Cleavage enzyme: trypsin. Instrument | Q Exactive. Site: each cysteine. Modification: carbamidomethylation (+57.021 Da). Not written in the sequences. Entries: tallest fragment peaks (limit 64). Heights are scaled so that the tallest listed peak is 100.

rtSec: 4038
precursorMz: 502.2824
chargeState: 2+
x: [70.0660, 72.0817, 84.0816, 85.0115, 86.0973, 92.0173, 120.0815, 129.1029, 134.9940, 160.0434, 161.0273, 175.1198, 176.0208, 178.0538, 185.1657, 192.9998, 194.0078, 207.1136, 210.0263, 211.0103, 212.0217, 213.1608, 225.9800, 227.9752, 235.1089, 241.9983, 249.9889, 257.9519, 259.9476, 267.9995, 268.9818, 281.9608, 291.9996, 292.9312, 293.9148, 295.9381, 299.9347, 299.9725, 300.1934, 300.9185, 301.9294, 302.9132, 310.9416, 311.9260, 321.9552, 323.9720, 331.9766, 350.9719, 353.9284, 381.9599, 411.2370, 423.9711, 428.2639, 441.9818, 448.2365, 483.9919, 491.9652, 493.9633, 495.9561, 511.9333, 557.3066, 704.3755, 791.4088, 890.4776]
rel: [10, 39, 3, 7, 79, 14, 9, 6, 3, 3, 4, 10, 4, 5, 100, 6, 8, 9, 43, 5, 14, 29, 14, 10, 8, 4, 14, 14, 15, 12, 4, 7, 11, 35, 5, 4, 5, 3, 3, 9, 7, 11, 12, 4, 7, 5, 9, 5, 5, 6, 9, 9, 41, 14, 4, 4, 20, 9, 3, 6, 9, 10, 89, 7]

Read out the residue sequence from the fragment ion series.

The precursor's neutral mass is 1002.550 Da, given m/z 502.2824 and charge 2+.

y ladder, read from the C-terminal end, beginning with water plus a proton (19.018):
y1 175.1198: +156.1020 = R
y ion 428.2639: +253.1441 = tentatively P + R, order unknown
y ion 557.3066: +129.0427 = E
y ion 704.3755: +147.0689 = F
y ion 791.4088: +87.0333 = S
y ion 890.4776: +99.0688 = V
Subtract the last y ion from the whole peptide (MH+): 113.08 = L/I

Here is the b series, read from the N-terminus and starting from a proton (1.007):
b2 213.1608: +212.1535 = tentatively L/I + V, order unknown
b3 300.1934: +87.0326 = S

That gives LVSFE[253.1441]R; these steps do not settle the rest. I and L are not distinguished.

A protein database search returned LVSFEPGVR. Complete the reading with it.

Gap 253.1441 -> PGV (253.143)
The peptide's calculated mass is 1002.550 Da.

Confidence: confident
Assigned peaks:
mz,ion
175.1198,y1+
428.2639,y4+
557.3066,y5+
704.3755,y6+
791.4088,y7+
890.4776,y8+
213.1608,b2+
300.1934,b3+
411.2370,y4-NH3+
185.1657,a2+
207.1136,internal-SF-CO
235.1089,internal-SF
70.0660,imm P
72.0817,imm V
86.0973,imm L/I
120.0815,imm F